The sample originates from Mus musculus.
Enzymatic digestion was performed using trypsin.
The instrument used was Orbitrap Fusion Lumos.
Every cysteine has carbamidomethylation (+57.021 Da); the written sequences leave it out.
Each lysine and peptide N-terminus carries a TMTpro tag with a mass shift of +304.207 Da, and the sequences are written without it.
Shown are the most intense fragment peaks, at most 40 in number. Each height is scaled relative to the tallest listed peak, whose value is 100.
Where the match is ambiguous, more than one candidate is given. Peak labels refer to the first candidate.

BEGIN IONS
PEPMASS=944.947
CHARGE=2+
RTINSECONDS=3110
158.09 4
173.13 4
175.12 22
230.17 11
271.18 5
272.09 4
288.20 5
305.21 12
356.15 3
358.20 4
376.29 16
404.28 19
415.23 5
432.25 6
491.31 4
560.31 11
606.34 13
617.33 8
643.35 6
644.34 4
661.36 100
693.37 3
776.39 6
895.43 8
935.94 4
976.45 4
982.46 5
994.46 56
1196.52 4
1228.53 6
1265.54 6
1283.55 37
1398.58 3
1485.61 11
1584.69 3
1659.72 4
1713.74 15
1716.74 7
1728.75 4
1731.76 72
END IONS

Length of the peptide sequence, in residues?
Number of residues: 16.

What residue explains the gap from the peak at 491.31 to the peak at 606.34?
gap=115.03; residue=aspartate (D); residue mass=115.03

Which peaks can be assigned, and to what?
175.12 = y1 +R, 288.20 = y2 +I, 432.25 = y4 +GS, 560.31 = y6 +GA, 661.36 = y7 +T, 776.39 = y8 +D, 994.46 = y10 +SM, 1196.52 = y12 +SD, 1283.55 = y13 +S, 1398.58 = y14 +D, 1485.61 = y15 +S, 404.28 = b1 +V, 491.31 = b2 +S, 606.34 = b3 +D, 693.37 = b4 +S, 895.43 = b6 +SD, 982.46 = b7 +S, 1228.53 = b9 +MD, 158.09 = y1-NH3, 271.18 = y2-NH3, 358.20 = y3-NH3, 415.23 = y4-NH3, 643.35 = y7-H2O, 644.34 = y7-NH3, 976.45 = y10-H2O, 1265.54 = y13-H2O, 376.29 = a1, 935.94 = prec-H2O²⁺, 305.21 = whole tag

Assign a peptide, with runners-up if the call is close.
VSDSSDSMDTGAGSIR
Assignment confidence: almost certain, 99%

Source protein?
ATPase inhibitor, mitochondrial (Atp5if1, O35143), residues 26 to 41.

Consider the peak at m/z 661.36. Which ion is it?
The peak at m/z 661.36 is y7: the last 7 residues (TGAGSIR), charge 1+.

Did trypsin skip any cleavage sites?
There are none.